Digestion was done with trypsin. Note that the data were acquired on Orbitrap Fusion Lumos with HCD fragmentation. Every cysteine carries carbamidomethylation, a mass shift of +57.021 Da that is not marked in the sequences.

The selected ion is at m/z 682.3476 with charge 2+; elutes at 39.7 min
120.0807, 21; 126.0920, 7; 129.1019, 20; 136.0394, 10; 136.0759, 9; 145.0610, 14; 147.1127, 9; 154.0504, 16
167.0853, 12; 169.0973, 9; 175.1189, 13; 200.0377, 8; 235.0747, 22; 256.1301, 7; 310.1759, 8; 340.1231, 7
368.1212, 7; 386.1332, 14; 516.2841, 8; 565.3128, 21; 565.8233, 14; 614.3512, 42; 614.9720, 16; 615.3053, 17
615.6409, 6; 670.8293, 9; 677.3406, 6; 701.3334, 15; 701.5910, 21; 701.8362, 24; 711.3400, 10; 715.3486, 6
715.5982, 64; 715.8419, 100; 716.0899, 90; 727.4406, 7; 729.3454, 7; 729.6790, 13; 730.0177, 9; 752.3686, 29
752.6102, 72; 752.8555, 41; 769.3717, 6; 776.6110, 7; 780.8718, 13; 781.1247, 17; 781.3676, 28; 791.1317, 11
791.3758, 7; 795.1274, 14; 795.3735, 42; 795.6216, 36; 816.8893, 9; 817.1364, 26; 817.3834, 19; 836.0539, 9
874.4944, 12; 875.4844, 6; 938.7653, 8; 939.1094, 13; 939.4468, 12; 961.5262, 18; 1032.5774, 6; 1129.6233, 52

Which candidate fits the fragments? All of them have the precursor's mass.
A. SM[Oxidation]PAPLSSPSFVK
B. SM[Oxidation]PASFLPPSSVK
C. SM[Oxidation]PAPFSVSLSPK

Final answer: B, SM[Oxidation]PASFLPPSSVK.

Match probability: 99%
Peak labels: 1129.6233 is y_11, 614.3512 is y_6, 235.0747 is b_2, 120.0807 is imm. F, 565.3128 is y_11++, 129.1019 is y_1-H2O, 961.5262 is y_9, 874.4944 is y_8, 147.1127 is y_1, 727.4406 is y_7, 1032.5774 is y_10